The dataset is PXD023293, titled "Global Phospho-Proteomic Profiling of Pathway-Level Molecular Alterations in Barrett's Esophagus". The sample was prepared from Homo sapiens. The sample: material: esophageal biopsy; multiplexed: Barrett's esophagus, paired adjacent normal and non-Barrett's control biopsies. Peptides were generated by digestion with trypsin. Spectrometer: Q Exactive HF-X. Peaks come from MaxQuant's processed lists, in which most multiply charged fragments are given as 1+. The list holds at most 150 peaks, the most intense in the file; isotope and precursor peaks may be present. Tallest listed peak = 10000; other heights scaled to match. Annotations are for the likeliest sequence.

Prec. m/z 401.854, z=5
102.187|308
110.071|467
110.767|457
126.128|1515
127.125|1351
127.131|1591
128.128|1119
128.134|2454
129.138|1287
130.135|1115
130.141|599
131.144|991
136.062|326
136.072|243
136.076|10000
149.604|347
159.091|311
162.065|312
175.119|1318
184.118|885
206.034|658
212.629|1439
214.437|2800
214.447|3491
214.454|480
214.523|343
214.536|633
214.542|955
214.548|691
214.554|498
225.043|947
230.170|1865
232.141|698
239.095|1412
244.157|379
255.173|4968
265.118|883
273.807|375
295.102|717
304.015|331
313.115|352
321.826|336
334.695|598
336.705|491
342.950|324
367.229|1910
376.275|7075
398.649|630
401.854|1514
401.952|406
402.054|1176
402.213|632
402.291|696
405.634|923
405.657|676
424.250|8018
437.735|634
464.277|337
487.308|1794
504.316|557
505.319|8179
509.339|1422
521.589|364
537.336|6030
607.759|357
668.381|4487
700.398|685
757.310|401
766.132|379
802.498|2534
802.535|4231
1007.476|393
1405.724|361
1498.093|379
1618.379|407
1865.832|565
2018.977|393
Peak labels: 376.275 is y(1), 367.229 is b(1), 184.118 is b(1)++, 424.250 is b(2), 212.629 is b(2)++, 537.336 is b(3), 509.339 is a(3), 401.854 is prec^5, 110.071 is immonium H, 230.170 is whole tag, 126.128 is tag reporter, 127.125 is tag reporter, 127.131 is tag reporter, 128.128 is tag reporter, 128.134 is tag reporter, 129.138 is tag reporter, 130.135 is tag reporter, 130.141 is tag reporter, 131.144 is tag reporter, 402.054 is prec^5 13C
Interpretation: [+229.1629]-HGIVRVDRVPLASK[+229.1629], 90%
PTMs: a TMT 6/10/11-plex tag on the N-terminus and a TMT 6/10/11-plex tag on K14; Protein: Transcription initiation factor TFIID subunit 7 (TAF7, Q15545); Precursor neutral mass: 2004.234 Da; Order not fixed by the main ion series: V4-S13